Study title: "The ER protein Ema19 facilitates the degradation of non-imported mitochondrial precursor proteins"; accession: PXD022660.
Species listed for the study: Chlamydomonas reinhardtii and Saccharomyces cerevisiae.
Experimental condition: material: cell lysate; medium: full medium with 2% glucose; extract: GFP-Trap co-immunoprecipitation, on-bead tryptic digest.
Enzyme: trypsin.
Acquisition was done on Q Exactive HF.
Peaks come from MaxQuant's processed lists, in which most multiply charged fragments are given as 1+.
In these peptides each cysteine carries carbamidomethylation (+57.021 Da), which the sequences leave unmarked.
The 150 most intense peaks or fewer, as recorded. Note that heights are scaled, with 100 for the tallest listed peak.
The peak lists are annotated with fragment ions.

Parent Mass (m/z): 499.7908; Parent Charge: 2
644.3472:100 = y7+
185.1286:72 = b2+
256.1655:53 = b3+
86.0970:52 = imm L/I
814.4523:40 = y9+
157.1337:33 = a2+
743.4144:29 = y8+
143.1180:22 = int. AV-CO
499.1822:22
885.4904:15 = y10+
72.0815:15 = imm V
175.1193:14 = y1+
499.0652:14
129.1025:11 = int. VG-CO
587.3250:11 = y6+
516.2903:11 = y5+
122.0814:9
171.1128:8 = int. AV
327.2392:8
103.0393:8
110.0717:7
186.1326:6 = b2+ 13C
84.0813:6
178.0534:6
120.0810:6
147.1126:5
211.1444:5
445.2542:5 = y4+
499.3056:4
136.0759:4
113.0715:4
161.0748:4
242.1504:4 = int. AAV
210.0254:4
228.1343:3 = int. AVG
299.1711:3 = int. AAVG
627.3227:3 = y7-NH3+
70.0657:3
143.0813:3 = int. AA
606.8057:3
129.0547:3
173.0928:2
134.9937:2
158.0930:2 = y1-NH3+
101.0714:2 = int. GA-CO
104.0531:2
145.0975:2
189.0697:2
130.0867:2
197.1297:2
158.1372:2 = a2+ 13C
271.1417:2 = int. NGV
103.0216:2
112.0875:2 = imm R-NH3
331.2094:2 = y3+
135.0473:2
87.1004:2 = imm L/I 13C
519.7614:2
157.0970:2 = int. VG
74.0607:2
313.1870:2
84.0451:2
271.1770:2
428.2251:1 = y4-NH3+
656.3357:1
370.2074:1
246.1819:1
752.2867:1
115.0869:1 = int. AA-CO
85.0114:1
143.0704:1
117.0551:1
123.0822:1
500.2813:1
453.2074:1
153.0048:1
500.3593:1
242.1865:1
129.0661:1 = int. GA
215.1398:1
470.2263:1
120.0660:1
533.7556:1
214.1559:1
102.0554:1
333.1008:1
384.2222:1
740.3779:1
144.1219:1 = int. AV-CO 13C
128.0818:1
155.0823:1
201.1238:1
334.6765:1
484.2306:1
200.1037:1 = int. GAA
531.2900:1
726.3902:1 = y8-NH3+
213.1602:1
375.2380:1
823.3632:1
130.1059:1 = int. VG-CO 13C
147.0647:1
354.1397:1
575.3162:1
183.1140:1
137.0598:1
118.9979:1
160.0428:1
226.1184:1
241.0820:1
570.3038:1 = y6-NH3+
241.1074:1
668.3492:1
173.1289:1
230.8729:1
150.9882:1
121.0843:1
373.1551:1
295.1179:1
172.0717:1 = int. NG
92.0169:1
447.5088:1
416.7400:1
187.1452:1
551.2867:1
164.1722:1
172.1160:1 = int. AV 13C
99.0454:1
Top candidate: IAAVGAANGVR
Confidence: 0.99
Modified residues: none; Elemental formula: C42H75N15O13; Monoisotopic mass: 997.5669 Da; Mass error: +0.2 ppm; Bond coverage: 9 of 10; Protein's organism: Saccharomyces cerevisiae; Order not fixed by the main ion series: G9-V10